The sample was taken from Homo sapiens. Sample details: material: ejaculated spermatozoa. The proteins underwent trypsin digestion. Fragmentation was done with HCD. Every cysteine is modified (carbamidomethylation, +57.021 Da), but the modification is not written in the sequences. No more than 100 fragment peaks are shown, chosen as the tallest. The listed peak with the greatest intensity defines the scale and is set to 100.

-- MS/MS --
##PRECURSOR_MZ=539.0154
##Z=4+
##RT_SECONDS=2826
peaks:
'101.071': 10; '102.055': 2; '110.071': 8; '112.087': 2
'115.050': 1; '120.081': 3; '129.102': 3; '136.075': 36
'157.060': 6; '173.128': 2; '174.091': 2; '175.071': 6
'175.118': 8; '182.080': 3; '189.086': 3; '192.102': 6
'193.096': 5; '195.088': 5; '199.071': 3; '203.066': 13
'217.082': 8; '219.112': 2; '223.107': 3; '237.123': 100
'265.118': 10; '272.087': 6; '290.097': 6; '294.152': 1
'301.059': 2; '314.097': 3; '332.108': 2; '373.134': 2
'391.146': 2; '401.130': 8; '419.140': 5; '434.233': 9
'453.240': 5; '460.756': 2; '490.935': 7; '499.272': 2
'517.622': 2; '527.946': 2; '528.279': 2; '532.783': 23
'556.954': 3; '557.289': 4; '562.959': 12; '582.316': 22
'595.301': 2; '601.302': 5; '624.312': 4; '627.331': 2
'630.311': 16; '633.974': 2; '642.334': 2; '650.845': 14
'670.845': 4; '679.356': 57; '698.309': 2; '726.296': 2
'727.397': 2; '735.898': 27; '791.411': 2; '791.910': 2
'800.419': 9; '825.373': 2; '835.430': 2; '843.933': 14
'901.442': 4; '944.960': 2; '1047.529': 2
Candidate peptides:
- TYSDSELGHVGSYLQGQRR	very high
Theoretical neutral mass: 2152.0297 Da; Precursor mass error: +1.3 ppm; Share of listed intensity explained: 86%; Taxon: Homo sapiens; Precursor neutral mass: 2152.032 Da; Residues whose order the peaks leave open: T1-Y2, G11-S12, Y13-R18
Peak assignments: y1 175.118, y7^2+ 460.756, y9^2+ 532.783, y10^2+ 582.316, y11^2+ 650.845, y11^3+ 434.233, y12^2+ 679.356, y12^3+ 453.240, y13^2+ 735.898, y13^3+ 490.935, y14^2+ 800.419, y15^2+ 843.933, y15^3+ 562.959, y16^2+ 901.442, y16^3+ 601.302, y17^2+ 944.960, y17^3+ 630.311, b2 265.118, y4-NH3 499.272, y5-NH3 627.331, y9-NH3 1047.529, y11-NH3^2+ 642.334, y12-NH3^2+ 670.845, y14-H2O^2+ 791.411, y14-NH3^2+ 791.910, a2 237.123, int(SD-CO) 175.071, int(SE-CO) 189.086, int(GH) 195.088, int(SE-H2O) 199.071, int(SD) 203.066, int(SE) 217.082, int(SDS-H2O) 272.087, int(SDS) 290.097, int(DSE-H2O) 314.097, int(DSE) 332.108, int(SDSE) 419.140, Imm-Q 101.071, Imm-E 102.055, Imm-H 110.071, Imm-R-NH3 112.087, Imm-Y 136.075